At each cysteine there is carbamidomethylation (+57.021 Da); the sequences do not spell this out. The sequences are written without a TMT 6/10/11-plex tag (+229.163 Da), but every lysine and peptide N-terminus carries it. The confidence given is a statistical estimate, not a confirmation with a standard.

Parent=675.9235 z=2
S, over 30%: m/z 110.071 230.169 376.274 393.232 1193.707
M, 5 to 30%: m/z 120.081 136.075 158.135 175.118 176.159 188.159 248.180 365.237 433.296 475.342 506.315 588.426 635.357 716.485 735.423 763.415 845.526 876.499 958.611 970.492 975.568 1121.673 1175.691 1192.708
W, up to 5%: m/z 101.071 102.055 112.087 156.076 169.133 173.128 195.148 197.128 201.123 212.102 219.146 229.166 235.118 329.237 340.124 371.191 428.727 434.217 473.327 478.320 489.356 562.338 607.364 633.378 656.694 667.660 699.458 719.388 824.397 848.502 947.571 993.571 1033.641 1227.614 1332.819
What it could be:
* YLEQLVK | 99%
Modifications: only the fixed ones
Theoretical neutral mass: 1349.8324 Da
Precursor mass error: +0.0 ppm
Explained intensity: 58%
Backbone bonds with an ion: 6 of 6
Order taken from the database: none
Ions assigned:
y1: 376.27
y2: 475.34
y3: 588.43
y4: 716.49
y5: 845.53
y6: 958.61
b1: 393.23
b2: 506.32
b3: 635.36
b4: 763.42
b5: 876.50
b6: 975.57
y4-NH3: 699.46
a1: 365.24
a2: 478.32
a3: 607.36
a4: 735.42
a5: 848.50
a6: 947.57
int(LEQ): 371.19
immonium Q: 101.07
immonium E: 102.06
immonium Y: 136.08
cleaved tag: 230.17

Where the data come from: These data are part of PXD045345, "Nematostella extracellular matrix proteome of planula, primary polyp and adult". The origin of the sample is Nematostella vectensis. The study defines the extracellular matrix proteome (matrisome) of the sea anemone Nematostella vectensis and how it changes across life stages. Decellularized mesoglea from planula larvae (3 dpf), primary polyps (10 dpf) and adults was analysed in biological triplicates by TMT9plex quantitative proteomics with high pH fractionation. Conditions of this sample: material: decellularized mesoglea (extracellular matrix). Enzyme used for proteolysis: trypsin. What were the spectra measured on? Q Exactive.